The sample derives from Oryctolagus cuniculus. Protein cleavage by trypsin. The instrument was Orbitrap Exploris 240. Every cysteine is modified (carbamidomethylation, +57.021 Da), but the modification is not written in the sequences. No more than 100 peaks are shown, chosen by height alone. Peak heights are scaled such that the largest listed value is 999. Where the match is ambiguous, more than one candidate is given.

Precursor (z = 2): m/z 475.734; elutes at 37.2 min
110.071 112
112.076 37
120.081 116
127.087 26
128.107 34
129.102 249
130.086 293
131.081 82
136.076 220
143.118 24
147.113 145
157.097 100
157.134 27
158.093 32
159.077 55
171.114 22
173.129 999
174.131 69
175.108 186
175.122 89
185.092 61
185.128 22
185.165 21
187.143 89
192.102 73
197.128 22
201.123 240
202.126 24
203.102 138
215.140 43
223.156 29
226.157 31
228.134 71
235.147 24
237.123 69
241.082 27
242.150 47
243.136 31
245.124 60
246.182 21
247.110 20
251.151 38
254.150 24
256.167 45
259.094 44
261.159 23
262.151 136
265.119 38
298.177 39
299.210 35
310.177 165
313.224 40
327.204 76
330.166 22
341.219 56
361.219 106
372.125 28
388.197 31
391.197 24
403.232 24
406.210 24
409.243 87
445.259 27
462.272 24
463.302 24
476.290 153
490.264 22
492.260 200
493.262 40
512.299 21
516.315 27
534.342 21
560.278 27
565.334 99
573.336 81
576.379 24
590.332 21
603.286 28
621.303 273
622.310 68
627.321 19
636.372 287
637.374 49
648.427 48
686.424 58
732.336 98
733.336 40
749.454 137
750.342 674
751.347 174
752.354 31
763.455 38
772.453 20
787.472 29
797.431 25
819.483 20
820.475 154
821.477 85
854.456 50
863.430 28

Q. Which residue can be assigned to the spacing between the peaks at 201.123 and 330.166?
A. It works out to 129.043, which fits glutamate (E) (residue mass 129.043).

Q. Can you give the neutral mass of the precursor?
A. 949.453 Da, which is the difference m/z − 1.00728 multiplied by 2.

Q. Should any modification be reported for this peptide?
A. Modifications to report: none.

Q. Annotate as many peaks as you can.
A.
| m/z | ion |
|---|---|
| 158.093 | y(1)-NH3 |
| 173.129 | a(2) |
| 174.131 | a(2) 13C |
| 175.122 | y(1) |
| 201.123 | b(2) |
| 202.126 | b(2) 13C |
| 245.124 | y(2)-NH3 |
| 262.151 | y(2) |
| 330.166 | b(3) |
| 361.219 | y(3) |
| 492.260 | y(4) |
| 493.262 | y(4) 13C |
| 621.303 | y(5) |
| 622.310 | y(5) 13C |
| 732.336 | y(6)-H2O |
| 733.336 | y(6)-H2O 13C |
| 750.342 | y(6) |
| 751.347 | y(6) 13C |
| 752.354 | y(6) 13C2 |
| 863.430 | y(7) |

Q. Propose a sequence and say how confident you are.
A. SLEEMVSR - very high
Likely co-fragmented peptide: YTIGLGQAK/2 at m/z 475.77, with y(1) 147.113, b(2) 265.119, y(4) 403.232, y(5) 516.315, y(6) 573.336, y(7) 686.424, y(8) 787.472